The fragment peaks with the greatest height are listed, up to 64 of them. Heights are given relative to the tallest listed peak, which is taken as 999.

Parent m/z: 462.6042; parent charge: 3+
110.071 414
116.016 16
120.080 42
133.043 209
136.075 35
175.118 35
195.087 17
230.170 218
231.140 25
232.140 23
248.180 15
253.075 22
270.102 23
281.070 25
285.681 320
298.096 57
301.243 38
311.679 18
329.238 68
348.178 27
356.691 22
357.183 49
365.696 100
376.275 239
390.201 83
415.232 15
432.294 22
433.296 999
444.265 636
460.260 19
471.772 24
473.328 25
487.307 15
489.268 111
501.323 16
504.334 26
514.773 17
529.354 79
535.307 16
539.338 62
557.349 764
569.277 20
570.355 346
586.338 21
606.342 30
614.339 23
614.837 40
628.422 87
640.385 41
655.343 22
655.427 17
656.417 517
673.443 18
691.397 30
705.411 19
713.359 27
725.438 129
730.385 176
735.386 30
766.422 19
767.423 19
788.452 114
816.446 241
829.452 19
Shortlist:
- (tmt)-VDLVC(cam)HGK(tmt) [99%]
Modifications: a TMT 6/10/11-plex tag on the N-terminus, carbamidomethylation on C5 and a TMT 6/10/11-plex tag on K8
Elemental formula: C55[13C]8H106N14[15N]2O16S
Mass error: +0.4 ppm
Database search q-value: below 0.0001
Protein's organism: Felis catus
Measured neutral mass: 1384.791 Da
Order taken from the database: none
Ions assigned: 376.275 = y1, 433.296 = y2, 570.355 = y3, 285.681 = y3 2+, 730.385 = y4, 365.696 = y4 2+, 829.452 = y5, 415.232 = y5 2+, 471.772 = y6 2+, 329.238 = b1, 444.265 = b2, 557.349 = b3, 656.417 = b4, 816.446 = b5, 713.359 = y4-NH3, 357.183 = y4-NH3 2+, 539.338 = b3-H2O, 301.243 = a1, 529.354 = a3, 628.422 = a4, 788.452 = a5, 195.087 = internal-HG, 270.102 = internal-C(cam)H-CO, 298.096 = internal-C(cam)H, 110.071 = Imm-H, 133.043 = Imm-C(cam), 230.170 = cleaved tag

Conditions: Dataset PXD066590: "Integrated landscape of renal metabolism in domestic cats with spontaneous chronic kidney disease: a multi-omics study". Origin (species): Felis catus. Sample details: material: kidney cortex. For digestion, trypsin was used. Data acquired on Orbitrap Fusion Lumos.